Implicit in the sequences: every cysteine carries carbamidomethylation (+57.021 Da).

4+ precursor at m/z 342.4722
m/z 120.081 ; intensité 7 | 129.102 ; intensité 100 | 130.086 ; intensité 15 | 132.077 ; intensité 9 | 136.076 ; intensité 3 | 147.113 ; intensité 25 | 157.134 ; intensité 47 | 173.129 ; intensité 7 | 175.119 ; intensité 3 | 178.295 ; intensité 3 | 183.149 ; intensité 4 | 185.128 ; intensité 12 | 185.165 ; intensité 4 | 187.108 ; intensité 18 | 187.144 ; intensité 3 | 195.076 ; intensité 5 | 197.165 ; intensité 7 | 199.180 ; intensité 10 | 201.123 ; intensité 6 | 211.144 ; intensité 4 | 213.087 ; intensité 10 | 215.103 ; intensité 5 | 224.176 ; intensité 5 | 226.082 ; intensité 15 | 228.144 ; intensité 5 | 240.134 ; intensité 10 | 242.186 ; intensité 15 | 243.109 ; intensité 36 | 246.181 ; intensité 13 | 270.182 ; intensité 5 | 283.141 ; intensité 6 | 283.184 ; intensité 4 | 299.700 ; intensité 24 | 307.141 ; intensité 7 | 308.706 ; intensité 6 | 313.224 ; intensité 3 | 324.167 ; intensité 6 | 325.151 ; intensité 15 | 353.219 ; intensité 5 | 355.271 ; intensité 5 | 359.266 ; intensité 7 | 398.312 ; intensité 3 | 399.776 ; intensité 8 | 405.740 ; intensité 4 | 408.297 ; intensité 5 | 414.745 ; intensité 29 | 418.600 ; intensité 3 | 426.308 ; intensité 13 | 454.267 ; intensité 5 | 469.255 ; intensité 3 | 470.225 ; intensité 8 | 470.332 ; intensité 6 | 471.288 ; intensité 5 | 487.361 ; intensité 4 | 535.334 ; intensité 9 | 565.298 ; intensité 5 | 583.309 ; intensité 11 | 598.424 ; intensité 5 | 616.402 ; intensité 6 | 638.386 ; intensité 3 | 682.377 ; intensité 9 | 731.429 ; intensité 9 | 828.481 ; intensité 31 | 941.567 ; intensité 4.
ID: LAIKLPDEKIVK
Confidence in the match: 99%
Close rivals: none in contention
Elemental formula: C64H115N15O17 | Calculated mass: 1365.8595 Da | Precursor mass error: +0.1 ppm | Intensity explained: 66% | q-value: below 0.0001 | Protein match: ATP-dependent 6-phosphofructokinase, platelet type (Pfkp, Q9WUA3) | Neutral mass: 1365.860 Da | Residues whose order the peaks leave open: none
Fragment ions: y1-18 = 129.102; y1-17 = 130.086; y1 = 147.113; a2 = 157.134; int(LP-28) = 183.149; b2 = 185.128; int(LP) = 211.144; int(PD) = 213.087; int(IK) = 242.186; y2 = 246.181; y5-18^2 = 299.700; y5^2 = 308.706; int(AIK) = 313.224; int(IKL) = 355.271; y3 = 359.266; a4 = 398.312; y7-18^2 = 405.740; b4-18 = 408.297; y7^2 = 414.745; y11^3 = 418.600; b4 = 426.308; int(KLPD) = 454.267; int(PDEK) = 470.225; y4-17 = 470.332; y8^2 = 471.288; y4 = 487.361; y9^2 = 535.334; int(PDEKI) = 583.309; y5 = 616.402; int(PDEKIV) = 682.377; y6 = 731.429; y7 = 828.481; y8 = 941.567

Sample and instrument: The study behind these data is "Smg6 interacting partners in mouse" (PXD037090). The sample was sourced from Mus musculus. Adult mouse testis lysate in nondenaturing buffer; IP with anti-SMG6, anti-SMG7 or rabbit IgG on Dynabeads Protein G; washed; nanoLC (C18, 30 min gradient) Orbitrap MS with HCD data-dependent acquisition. Experimental condition: material: chromatoid body from testis; genotype: control (Smg6 floxed, Ngn3-Cre negative); extract: DDX4 immunoprecipitation (chromatoid body isolation). Enzyme: trypsin. Note that the data were acquired on LTQ Orbitrap Elite with HCD fragmentation.